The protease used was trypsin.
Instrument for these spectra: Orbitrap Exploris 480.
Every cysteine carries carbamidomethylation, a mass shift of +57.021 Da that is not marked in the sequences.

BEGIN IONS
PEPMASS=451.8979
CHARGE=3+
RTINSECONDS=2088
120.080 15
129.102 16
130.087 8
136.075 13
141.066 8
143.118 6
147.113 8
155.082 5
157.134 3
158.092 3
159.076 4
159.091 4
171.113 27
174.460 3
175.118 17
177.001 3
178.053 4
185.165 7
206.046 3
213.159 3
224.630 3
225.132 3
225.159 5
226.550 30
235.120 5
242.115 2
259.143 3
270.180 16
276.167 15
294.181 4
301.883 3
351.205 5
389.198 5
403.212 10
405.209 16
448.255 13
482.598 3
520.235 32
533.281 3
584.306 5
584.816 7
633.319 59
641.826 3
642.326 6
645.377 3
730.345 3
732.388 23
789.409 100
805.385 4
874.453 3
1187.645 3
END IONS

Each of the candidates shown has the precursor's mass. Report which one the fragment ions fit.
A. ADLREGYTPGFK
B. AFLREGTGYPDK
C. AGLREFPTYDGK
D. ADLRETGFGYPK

A, peptide ADLREGYTPGFK.

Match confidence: 99%
Peak labels: 147.113 y1; 294.181 y2; 351.205 y3; 448.255 y4; 224.630 y4(2+); 584.306 y10(2+); 641.826 y11(2+); 642.326 b6; 805.385 b7; 129.102 y1-H2O; 130.087 y1-NH3; 633.319 y11-NH3(2+); 159.076 a2; 120.080 immonium F; 136.075 immonium Y
Further peaks fit a co-eluting peptide: IGVLDETR, charge 2, m/z 451.75; its peaks: 171.113 b2; 175.118 y1; 270.180 b3; 276.167 y2; 405.209 y3; 520.235 y4; 732.388 y6; 789.409 y7